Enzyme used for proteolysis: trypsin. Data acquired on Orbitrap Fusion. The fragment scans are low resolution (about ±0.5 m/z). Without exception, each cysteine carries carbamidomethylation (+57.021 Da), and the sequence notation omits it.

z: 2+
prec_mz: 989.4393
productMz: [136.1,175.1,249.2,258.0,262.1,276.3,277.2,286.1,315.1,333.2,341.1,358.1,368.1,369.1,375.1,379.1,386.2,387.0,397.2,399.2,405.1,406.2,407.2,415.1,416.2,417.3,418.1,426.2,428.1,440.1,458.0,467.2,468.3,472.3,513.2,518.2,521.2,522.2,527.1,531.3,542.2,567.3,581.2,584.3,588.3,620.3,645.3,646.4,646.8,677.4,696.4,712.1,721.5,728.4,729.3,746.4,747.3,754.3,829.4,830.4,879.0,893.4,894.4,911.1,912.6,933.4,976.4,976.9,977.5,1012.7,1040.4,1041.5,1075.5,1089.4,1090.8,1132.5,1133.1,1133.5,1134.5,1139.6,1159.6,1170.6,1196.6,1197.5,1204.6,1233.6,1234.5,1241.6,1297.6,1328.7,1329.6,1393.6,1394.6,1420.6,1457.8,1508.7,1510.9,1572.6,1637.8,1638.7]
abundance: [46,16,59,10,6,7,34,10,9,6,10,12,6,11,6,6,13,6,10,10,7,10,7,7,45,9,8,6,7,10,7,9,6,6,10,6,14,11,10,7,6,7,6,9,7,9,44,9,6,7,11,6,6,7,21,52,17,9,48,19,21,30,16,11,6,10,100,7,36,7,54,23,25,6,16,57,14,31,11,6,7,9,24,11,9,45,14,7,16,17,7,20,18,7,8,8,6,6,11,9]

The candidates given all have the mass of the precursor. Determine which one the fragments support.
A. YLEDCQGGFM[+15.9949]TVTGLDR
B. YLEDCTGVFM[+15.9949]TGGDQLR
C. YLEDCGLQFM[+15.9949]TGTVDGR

Answer: B, YLEDCTGVFM[+15.9949]TGGDQLR. Tally of matched b and y ions: 8 for A, 17 for B and 9 for C.

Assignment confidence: very strong
Labelled peaks:
m/z 175.1: y1
m/z 416.2: y3
m/z 531.3: y4
m/z 588.3: y5
m/z 645.3: y6
m/z 746.4: y7
m/z 893.4: y8
m/z 1040.4: y9
m/z 1139.6: y10
m/z 1196.6: y11
m/z 1297.6: y12
m/z 1457.8: y13
m/z 1572.6: y14
m/z 277.2: b2
m/z 406.2: b3
m/z 521.2: b4
m/z 399.2: y3-NH3
m/z 513.2: y4-H2O
m/z 728.4: y7-H2O
m/z 249.2: a2
m/z 754.3: a6
m/z 729.3: y7-NH3 or y13²⁺
m/z 417.3: y3+i
m/z 646.4: y6+i
m/z 747.3: y7+i
m/z 894.4: y8+i
m/z 1041.5: y9+i
m/z 1197.5: y11+i